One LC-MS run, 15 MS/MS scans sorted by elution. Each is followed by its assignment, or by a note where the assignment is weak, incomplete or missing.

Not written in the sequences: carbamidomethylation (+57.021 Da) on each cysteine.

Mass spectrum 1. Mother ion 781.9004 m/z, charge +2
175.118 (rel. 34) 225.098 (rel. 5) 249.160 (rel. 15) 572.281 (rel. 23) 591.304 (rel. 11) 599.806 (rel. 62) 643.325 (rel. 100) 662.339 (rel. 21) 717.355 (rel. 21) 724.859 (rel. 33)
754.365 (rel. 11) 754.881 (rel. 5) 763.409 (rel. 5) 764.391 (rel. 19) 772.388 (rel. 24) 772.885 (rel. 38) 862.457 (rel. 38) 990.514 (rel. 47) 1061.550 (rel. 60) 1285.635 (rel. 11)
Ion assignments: 591.304: y(4), 662.339: y(5) +A, 862.457: y(7) +SL, 990.514: y(8) +Q, 1061.550: y(9) +A, 599.806: y(10)²⁺ +H, 1285.635: y(11) +S, 643.325: y(11)²⁺, 724.859: y(12)²⁺ +Y, 572.281: b(5), 249.160: a(2), 772.388: precursor-H2O²⁺, 772.885: precursor-NH3²⁺, 225.098: internal-SH
Peptide: IYSHAQSLAQCRK as its M+1 isotope, near certain

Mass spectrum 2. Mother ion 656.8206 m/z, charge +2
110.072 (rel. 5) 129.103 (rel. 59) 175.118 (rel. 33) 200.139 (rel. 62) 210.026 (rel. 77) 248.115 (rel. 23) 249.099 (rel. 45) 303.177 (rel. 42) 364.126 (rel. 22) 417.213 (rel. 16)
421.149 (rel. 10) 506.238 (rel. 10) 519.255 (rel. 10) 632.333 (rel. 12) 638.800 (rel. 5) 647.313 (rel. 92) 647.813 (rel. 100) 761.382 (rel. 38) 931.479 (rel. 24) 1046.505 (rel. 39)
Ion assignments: 175.118: y(1) +R, 303.177: y(3) +AG, 519.255: y(5) +TD, 632.333: y(6) +L, 761.382: y(7) +E, 931.479: y(9) +GI, 1046.505: y(10) +D, 248.115: b(2)-H2O, 249.099: b(2)-NH3, 364.126: b(3)-NH3, 421.149: b(4)-NH3, 647.313: precursor-H2O²⁺, 110.072: immonium H, 647.813: precursor-H2O²⁺ isotope
Peptide: QHDGIELTDAGR as its M+1 isotope, near certain

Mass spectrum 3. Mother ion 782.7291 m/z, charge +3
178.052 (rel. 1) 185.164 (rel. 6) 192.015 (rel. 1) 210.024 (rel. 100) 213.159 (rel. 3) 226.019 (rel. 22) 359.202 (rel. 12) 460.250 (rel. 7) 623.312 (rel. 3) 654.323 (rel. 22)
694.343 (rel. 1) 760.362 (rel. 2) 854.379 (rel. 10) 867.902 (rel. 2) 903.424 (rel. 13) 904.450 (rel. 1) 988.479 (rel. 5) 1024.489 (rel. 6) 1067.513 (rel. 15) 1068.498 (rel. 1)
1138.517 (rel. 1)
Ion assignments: 654.323: y(10)²⁺, 760.362: y(12)²⁺ +PN(deam), 867.902: y(14)²⁺ +TN, 903.424: y(15)²⁺ +A, 988.479: y(17)²⁺ +GI, 1067.513: y(19)²⁺ +SA, 213.159: b(2) +VL, 185.164: a(2)
Peptide: VLSAGIATNPN(deam)HRPQQDELER, very likely
Precursor error: -2.9 ppm

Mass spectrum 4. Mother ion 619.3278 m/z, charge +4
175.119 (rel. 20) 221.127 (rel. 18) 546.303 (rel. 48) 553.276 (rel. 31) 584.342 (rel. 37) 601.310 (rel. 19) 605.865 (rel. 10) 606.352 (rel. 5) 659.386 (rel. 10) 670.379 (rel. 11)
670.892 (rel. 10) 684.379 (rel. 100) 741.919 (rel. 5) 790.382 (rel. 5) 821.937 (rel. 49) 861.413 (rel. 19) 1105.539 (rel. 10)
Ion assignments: 175.119: y(1) +R, 790.382: y(6), 861.413: y(7) +A, 1105.539: y(9) +PF, 553.276: y(9)²⁺, 601.310: y(16)³⁺, 584.342: b(10)²⁺, 684.379: b(12)²⁺ +AE
Peptide: RFRPNLVVQGAEPFAEDGWKR as its M+2 isotope, very likely

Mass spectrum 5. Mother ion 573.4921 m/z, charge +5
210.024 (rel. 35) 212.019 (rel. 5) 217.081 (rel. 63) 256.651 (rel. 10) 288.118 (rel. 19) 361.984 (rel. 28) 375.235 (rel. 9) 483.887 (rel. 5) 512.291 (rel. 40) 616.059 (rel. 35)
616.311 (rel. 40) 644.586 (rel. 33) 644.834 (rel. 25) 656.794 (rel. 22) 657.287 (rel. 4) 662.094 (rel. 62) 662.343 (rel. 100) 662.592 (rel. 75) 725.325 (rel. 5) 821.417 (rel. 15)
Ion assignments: 375.235: y(3) +VTR, 512.291: y(4) +H, 256.651: y(4)²⁺, 656.794: y(12)²⁺, 725.325: y(13)²⁺ +H, 483.887: y(13)³⁺, 217.081: b(2) +SE, 288.118: b(3) +A
Peptide: SEALAQLRPYIVAHMESGGAMHHVTR as its M+2 isotope, toss-up

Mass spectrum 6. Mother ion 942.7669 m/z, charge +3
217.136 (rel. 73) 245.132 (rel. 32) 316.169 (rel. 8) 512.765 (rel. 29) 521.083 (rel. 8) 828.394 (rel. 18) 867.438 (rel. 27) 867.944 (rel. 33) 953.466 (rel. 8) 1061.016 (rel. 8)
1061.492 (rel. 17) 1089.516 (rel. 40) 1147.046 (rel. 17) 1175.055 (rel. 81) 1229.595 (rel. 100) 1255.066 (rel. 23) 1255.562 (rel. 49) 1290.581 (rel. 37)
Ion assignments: 867.438: y(14)²⁺, 953.466: y(16)²⁺ +GD, 1061.016: y(19)²⁺ +GSA, 1089.516: y(20)²⁺ +G, 1175.055: y(22)²⁺ +GN, 1255.066: y(23)²⁺ +C, 1290.581: y(24)²⁺ +A, 245.132: b(2) +ML, 316.169: b(3) +A, 217.136: a(2), 867.944: y(14)²⁺ isotope, 1255.562: y(23)²⁺ isotope
Peptide: MLACGNGGSAGDAQHFSSELLNRFER as its M+2 isotope, very likely

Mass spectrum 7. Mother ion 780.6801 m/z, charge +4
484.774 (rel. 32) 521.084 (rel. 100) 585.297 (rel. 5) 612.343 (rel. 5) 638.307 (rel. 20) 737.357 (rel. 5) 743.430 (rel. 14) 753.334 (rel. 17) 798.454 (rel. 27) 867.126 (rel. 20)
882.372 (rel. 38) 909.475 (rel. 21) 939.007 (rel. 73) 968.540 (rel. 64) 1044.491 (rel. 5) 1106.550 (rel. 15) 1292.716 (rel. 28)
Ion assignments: 743.430: y(7), 968.540: y(10) +PGA, 484.774: y(10)²⁺, 1292.716: y(13) +PNL, 939.007: y(19)²⁺, 798.454: b(7), 585.297: internal-PSSGKQ
Peptide: SVKPLCLPFSLPSSGKQPNLPGAPEALVSK as its M+1 isotope, toss-up

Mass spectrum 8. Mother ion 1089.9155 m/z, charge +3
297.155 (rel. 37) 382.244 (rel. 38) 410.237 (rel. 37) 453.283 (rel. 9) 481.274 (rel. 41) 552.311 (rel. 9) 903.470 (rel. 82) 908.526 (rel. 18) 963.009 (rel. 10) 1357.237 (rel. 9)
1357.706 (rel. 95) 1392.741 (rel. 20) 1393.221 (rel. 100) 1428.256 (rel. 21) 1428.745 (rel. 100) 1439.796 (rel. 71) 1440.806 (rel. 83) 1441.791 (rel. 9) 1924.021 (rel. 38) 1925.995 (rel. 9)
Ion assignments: 908.526: y(8), 1439.796: y(13), 1924.021: y(18), 1392.741: y(26)²⁺, 1428.256: y(27)²⁺ +A, 297.155: b(4), 410.237: b(5) +L, 481.274: b(6) +A, 552.311: b(7) +A, 382.244: a(5), 453.283: a(6), 1440.806: y(13) isotope
Peptide: AGPALAAGCTMVLKPASQTPYSALALVELAHR as its M+3 isotope, toss-up

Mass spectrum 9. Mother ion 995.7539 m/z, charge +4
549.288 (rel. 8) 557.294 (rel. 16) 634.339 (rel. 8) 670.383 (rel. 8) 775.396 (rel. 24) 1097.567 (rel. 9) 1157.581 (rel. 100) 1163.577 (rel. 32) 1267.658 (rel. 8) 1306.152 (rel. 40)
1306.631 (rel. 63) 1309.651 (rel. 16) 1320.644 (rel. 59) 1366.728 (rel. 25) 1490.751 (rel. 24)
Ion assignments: 1163.577: y(23)²⁺, 1306.152: y(26)²⁺ +PGM, 1097.567: b(10), 549.288: b(10)²⁺, 1267.658: b(12) +VA, 634.339: b(12)²⁺, 1366.728: b(13) +V
Peptide: ELANRDDLIGVAVPGMPAGSPGMEVDGVSHAYQVIGLNK as its M+3 isotope, toss-up

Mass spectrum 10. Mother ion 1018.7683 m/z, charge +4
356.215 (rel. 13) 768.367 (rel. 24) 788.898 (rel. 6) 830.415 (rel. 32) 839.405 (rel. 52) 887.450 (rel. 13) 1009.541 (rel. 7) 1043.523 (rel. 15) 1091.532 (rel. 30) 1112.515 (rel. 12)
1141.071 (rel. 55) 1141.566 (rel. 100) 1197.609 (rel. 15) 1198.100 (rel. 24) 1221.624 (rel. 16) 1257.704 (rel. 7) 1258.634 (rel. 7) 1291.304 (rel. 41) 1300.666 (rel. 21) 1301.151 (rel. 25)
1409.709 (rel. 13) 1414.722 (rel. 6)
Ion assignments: 768.367: y(8), 839.405: y(9) +A, 1112.515: y(11) +SW, 1091.532: y(21)²⁺, 1141.071: y(22)²⁺ +V, 1197.609: y(23)²⁺ +I, 788.898: b(15)²⁺, 830.415: b(16)-H2O²⁺, 887.450: b(17)-NH3²⁺, 1414.722: b(27)-H2O²⁺, 1141.566: y(22)²⁺ isotope
Peptide: TVVDGIAHIHASFNNTIVTITDRQGNALSWATSGGSGFR as its M+1 isotope, toss-up

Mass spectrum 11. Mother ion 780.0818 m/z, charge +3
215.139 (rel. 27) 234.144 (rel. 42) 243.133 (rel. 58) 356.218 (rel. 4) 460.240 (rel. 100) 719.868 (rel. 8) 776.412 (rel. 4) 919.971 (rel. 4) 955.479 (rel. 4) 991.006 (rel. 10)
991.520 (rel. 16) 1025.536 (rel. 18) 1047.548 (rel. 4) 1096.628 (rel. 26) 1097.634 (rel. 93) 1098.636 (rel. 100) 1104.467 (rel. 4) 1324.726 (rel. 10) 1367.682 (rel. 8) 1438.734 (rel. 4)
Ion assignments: 1025.536: y(8), 1367.682: y(12), 1438.734: y(13) +A, 719.868: y(13)²⁺, 776.412: y(14)²⁺ +L, 919.971: y(16)²⁺ +TW, 955.479: y(17)²⁺ +A, 991.006: y(18)²⁺ +A, 1047.548: y(19)²⁺ +I, 243.133: b(2) +LE, 356.218: b(3) +I, 991.520: b(19)-NH3²⁺, 215.139: a(2)
Peptide: LEIAATWLAGGLDPDKVTFYR as its M+2 isotope, very likely

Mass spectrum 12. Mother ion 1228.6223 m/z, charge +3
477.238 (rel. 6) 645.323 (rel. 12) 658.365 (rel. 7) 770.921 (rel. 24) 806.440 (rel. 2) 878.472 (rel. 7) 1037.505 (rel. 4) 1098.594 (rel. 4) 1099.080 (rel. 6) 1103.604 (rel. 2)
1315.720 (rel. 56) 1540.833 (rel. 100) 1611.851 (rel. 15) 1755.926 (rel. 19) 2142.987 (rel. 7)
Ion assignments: 477.238: y(4), 1315.720: y(12), 658.365: y(12)²⁺, 1540.833: y(14) +PQ, 770.921: y(14)²⁺, 806.440: y(15)²⁺ +A, 645.323: b(6)
Peptide: TDKQTAPQQAGDLVEVENFAPQPSLLDSIISQSR as its M+1 isotope, toss-up

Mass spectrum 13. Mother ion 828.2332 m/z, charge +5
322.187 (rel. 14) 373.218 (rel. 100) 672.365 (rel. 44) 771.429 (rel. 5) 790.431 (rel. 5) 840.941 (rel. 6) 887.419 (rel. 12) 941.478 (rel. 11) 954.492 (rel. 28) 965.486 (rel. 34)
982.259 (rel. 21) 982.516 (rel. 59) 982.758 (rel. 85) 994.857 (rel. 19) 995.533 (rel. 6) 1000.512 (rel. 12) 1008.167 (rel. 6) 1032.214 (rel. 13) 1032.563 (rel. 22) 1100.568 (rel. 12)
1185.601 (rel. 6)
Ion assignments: 373.218: y(3) +PTR, 672.365: y(6) +IAD, 771.429: y(7) +V, 790.431: y(15)²⁺, 840.941: y(16)²⁺ +T, 322.187: b(3) +AHL, 887.419: b(8), 1000.512: b(9) +L, 982.516: b(9)-H2O
Peptide: AHLTDSYVLLKDGEAWLFGSHITPLTTASTHVIADPTR as its M+3 isotope, toss-up

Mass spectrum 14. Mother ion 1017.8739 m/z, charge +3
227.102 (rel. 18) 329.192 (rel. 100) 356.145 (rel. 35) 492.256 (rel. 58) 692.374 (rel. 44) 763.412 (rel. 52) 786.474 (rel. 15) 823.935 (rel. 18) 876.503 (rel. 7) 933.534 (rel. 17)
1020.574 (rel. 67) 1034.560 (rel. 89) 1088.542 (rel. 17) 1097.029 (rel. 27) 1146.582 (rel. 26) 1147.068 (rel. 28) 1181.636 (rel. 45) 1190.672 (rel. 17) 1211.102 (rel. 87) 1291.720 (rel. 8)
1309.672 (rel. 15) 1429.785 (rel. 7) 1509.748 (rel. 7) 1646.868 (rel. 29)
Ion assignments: 329.192: y(3) +PGR, 492.256: y(4) +Y, 692.374: y(6) +SL, 763.412: y(7) +A, 876.503: y(8) +L, 1034.560: y(10) +GT, 1181.636: y(11) +F, 1309.672: y(12) +Q, 1509.748: y(14) +AE, 1429.785: b(15)
Peptide: VGAGGVM(ox)LPNHAPLVIAEQFGTLASLYPGR, toss-up / VGSGGVMLPNHAPLVIAEQFGTLASLYPGR, long shot
The evidence is split between these peptides.

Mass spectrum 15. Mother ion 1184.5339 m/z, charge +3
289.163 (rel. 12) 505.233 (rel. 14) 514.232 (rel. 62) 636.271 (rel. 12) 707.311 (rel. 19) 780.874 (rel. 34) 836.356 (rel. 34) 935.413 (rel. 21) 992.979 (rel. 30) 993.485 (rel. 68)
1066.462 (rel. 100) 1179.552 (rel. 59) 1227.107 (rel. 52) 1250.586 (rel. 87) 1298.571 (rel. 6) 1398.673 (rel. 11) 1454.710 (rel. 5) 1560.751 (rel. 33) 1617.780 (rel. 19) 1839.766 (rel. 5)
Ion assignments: 289.163: y(2) +NR, 505.233: y(4) +TD, 636.271: y(5) +M, 707.311: y(6) +A, 836.356: y(7) +E, 935.413: y(8) +V, 1066.462: y(9) +M, 1179.552: y(10) +I, 1250.586: y(11) +A
Peptide: GAGTNESDNVEELSYEGYGP(ox)GGVAIMVEAMTDNR as its M+3 isotope, very likely

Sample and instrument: Species of origin: Pseudomonas putida KT2440. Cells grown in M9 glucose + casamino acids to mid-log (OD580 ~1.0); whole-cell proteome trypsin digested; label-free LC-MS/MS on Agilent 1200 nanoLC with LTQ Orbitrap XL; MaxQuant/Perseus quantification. Sample details: strain: PaW85 (KT2440 isogenic); material: whole cells; genotype: truA deletion; medium: M9 glucose + casamino acids; time: mid-log phase. The enzyme used for digestion was trypsin. The instrument was LTQ Orbitrap XL.